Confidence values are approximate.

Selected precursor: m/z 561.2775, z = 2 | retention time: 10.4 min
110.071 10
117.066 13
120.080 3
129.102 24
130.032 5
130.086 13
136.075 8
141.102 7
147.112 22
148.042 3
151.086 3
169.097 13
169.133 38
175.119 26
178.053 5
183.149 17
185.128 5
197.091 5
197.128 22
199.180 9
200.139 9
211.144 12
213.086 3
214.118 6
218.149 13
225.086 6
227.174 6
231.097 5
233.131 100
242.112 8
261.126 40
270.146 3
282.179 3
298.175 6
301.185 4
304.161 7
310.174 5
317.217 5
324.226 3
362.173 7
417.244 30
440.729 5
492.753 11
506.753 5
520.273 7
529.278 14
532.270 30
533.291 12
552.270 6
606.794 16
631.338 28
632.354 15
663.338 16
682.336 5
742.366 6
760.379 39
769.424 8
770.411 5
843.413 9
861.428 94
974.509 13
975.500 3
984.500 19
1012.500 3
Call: M(ox)LTEVN(deam)IER
Certainty: confident
Modifications: oxidation on M1 and deamidation on N6 | Theoretical neutral mass: 1120.5434 Da | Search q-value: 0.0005 | Protein: ATP synthase subunit alpha, mitochondrial (atp1, Q9XPJ9) | Position in protein: 6-14 | Taxon: Dictyostelium discoideum | Observed mass: 1120.540 Da | Order not fixed by the main ion series: none
Assigned peaks:
110.071 10 n/a
117.066 13 n/a
120.080 3 n/a
129.102 24 n/a
130.032 5 n/a
130.086 13 n/a
136.075 8 n/a
141.102 7 n/a
147.112 22 n/a
148.042 3 n/a
151.086 3 n/a
169.097 13 n/a
169.133 38 n/a
175.119 26 y1
178.053 5 n/a
183.149 17 n/a
185.128 5 n/a
197.091 5 n/a
197.128 22 b2-CH4SO
199.180 9 n/a
200.139 9 n/a
211.144 12 n/a
213.086 3 int(TE-H2O)
214.118 6 n/a
218.149 13 n/a
225.086 6 n/a
227.174 6 n/a
231.097 5 int(TE)
233.131 100 a2
242.112 8 n/a
261.126 40 b2
270.146 3 n/a
282.179 3 n/a
298.175 6 b3-CH4SO
301.185 4 n/a
304.161 7 y2
310.174 5 n/a
317.217 5 n/a
324.226 3 n/a
362.173 7 b3
417.244 30 y3
440.729 5 n/a
492.753 11 n/a
506.753 5 n/a
520.273 7 n/a
529.278 14 prec-CH4SO 2+
532.270 30 y4
533.291 12 n/a
552.270 6 prec-H2O 2+
606.794 16 n/a
631.338 28 y5
632.354 15 n/a
663.338 16 n/a
682.336 5 n/a
742.366 6 y6-H2O
760.379 39 y6
769.424 8 n/a
770.411 5 n/a
843.413 9 y7-H2O
861.428 94 y7
974.509 13 y8
975.500 3 n/a
984.500 19 n/a
1012.500 3 n/a

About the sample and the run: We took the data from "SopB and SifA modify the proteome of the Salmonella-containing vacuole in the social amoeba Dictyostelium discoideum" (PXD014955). Organisms in this study: Dictyostelium discoideum and Salmonella enterica subsp. enterica serovar Typhimurium str. 14028S. Conditions of this sample: fraction: gel slice 1. Protein cleavage by trypsin. These are HCD spectra acquired on Q Exactive.